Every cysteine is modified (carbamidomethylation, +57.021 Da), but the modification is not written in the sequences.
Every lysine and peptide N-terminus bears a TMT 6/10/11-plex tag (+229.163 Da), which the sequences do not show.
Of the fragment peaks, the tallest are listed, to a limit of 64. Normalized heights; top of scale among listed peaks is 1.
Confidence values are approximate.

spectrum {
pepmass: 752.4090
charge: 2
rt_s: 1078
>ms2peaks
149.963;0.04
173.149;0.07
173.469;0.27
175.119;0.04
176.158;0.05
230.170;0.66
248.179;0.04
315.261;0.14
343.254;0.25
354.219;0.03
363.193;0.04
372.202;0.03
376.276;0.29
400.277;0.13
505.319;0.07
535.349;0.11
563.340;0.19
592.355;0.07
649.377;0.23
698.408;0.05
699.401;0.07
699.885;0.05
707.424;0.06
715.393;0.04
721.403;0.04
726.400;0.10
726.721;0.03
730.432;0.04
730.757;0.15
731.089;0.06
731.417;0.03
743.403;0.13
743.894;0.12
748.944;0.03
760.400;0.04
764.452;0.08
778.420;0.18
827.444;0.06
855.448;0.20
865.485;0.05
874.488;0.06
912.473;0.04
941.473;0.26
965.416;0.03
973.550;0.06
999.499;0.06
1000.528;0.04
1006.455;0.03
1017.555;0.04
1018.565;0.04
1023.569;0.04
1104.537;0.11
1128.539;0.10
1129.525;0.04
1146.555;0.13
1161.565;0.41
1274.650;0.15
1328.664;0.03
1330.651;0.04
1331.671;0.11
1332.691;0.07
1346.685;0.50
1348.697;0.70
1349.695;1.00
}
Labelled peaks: intact tag 230.170 | a1 315.261 | b1 343.254 | y1 376.276 | b2 400.277 | y2 505.319 | a3 535.349 | b3 563.340 | y3 592.355 | y4 649.377 | a4 698.408 | b4 726.400 | parent-H2O++ 743.403 | parent-NH3++ 743.894 | y5-H2O 760.400 | y5 778.420 | b5 855.448 | b6 912.473 | y6 941.473 | b7 999.499 | y7 1104.537 | b8 1128.539 | y8 1161.565
Assignment: LGYYEGSEK
Assignment confidence: 99%
Modified residues: only the fixed ones | Calculated mass: 1502.8023 Da | Error: +0.8 ppm | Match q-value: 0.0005 | Residues the ladder does not order: none

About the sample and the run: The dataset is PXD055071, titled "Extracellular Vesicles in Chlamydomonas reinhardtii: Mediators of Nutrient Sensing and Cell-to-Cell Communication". The sample analysed here came from Chlamydomonas reinhardtii. The study examines extracellular vesicles released by the green microalga Chlamydomonas reinhardtii at different growth stages and under nitrogen depletion. EV proteomes were compared across logarithmic growth, nitrogen depletion and plateau (stationary) stage cultures, each in triplicate. Enzyme: trypsin. Spectra were acquired by HCD fragmentation; the instrument was Orbitrap Fusion.